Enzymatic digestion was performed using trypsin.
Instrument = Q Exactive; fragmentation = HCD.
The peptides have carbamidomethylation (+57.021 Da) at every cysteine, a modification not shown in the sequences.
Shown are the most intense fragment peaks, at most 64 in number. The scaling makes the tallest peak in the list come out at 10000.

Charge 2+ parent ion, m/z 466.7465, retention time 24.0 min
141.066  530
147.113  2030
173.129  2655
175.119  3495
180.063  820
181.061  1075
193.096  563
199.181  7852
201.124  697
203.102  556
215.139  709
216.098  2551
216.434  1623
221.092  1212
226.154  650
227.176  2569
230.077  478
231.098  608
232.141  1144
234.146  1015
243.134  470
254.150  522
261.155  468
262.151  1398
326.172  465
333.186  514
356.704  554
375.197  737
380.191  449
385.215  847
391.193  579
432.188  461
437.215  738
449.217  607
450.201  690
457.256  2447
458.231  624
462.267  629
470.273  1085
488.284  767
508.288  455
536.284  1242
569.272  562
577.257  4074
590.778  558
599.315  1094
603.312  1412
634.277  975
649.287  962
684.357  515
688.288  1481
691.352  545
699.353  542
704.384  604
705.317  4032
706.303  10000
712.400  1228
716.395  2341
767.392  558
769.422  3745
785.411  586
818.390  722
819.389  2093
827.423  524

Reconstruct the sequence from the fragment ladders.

The precursor at m/z 466.7465 with charge 2+ has a neutral mass of 931.478 Da.

y series (read from the C-terminus; start 19.018, water plus a proton):
y1 147.113: +128.095 = K
y2 234.146: +87.033 = S
y4 470.273: +236.127 = tentatively H + V, order unknown
y5 599.315: +129.042 = E
y6 712.400: +113.085 = L/I
y7 769.422: +57.022 = G
MH+ minus the last y ion: 163.06 = Y

The b ladder begins at 1.007 (a proton) and is read from the N-terminus:
b2 221.092: +220.085 = tentatively G + Y, order unknown
b 699.353: +478.261 = unidentified residues
Remainder from the last b ion to MH+ minus water: 215.12 = tentatively K + S, order unknown

Partial sequence: YGLE(236.127 Da)SK. L stands for leucine or isoleucine, which have the same mass.

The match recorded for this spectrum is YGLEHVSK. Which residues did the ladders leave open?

236.127 = HV (calculated 236.127)
The peptide's calculated mass is 931.476 Da.

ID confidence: 0.99
Peaks accounted for:
147.11: y1
193.10: a2
221.09: b2
234.15: y2
356.70: y6^2
385.22: y7^2
458.23: precursor-NH3^2
470.27: y4
599.32: y5
699.35: b6
712.40: y6
769.42: y7